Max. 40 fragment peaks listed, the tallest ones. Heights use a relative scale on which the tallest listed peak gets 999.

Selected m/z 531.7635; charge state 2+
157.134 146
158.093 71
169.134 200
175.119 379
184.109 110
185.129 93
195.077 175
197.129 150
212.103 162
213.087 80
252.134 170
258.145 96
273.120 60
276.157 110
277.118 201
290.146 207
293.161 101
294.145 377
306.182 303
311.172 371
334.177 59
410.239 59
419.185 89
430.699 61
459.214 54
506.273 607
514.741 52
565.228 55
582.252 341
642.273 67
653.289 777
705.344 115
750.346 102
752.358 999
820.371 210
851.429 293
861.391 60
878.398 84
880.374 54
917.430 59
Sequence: NPVVAYEDR [firm]
Formula: C46H71N13O16 | Precursor error: -1.6 ppm | Intensity explained: 65% | Protein: Alkaline phosphatase (THAPSDRAFT_260835, B8BQ67) | Protein positions: 204-212 | Precursor neutral mass: 1061.512 Da
Assignments: 752.358 -> y6, 653.289 -> y5, 175.119 -> y1, 294.145 -> b3-NH3, 311.172 -> b3, 582.252 -> y4, 851.429 -> y7, 290.146 -> y2, 169.134 -> int. PV-CO, 195.077 -> b2-NH3, 212.103 -> b2, 197.129 -> int. PV, 184.109 -> a2, 293.161 -> b3-H2O, 419.185 -> y3, 158.093 -> y1-NH3, 273.120 -> y2-NH3, 410.239 -> b4, 334.177 -> int. VAY, 565.228 -> y4-NH3

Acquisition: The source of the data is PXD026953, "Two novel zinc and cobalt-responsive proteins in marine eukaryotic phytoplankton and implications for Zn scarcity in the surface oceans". Conditions of this sample: organism: Thalassiosira pseudonana; strain: CCMP1335; material: whole cells; treatment: cobalt added (no zinc); time: log phase; medium: EDTA-buffered trace metal seawater medium. Digestion: trypsin. These spectra were measured on Q Exactive.